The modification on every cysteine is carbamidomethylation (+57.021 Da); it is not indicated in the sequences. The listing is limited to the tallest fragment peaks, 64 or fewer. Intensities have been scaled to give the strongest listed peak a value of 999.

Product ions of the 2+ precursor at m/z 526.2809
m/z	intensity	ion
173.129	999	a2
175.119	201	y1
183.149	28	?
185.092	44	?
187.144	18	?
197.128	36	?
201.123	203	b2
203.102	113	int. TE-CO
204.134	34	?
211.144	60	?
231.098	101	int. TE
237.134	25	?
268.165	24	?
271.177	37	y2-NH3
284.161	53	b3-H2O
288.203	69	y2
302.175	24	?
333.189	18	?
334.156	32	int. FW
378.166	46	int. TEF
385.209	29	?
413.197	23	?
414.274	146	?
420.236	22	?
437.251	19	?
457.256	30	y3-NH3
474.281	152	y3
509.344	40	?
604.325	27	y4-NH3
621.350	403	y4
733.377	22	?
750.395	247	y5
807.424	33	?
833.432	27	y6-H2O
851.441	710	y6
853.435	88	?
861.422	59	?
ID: SLTEFWLR
Probability: 0.99
Error: -2.5 ppm
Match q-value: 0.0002
Precursor neutral mass: 1050.547 Da

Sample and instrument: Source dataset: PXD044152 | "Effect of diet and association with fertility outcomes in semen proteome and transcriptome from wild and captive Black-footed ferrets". Organism: Mustela nigripes. Experimental condition: material: semen (pooled by diet group); method: C18 nanoLC 60 min, Orbitrap Exploris 480, data-dependent acquisition. Protein digestion was performed with trypsin.